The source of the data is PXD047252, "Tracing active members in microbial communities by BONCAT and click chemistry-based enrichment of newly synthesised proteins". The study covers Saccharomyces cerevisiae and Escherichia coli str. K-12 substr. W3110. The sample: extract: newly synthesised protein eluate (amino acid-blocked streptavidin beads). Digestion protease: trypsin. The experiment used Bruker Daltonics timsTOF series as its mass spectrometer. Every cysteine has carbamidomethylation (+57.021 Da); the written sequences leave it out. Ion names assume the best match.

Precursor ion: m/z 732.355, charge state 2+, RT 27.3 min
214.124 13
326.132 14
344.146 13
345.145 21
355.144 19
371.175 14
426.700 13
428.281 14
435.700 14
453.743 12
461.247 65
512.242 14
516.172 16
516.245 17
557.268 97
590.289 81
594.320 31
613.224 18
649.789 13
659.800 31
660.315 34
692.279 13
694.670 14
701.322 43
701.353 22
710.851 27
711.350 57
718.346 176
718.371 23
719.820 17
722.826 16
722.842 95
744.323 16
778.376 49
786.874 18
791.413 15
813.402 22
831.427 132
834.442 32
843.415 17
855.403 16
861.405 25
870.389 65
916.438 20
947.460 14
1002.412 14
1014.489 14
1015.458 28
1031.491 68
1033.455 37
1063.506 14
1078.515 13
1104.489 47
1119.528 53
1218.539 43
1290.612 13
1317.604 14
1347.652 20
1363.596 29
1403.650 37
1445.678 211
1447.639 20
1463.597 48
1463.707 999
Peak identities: none
Possible peptides: unidentified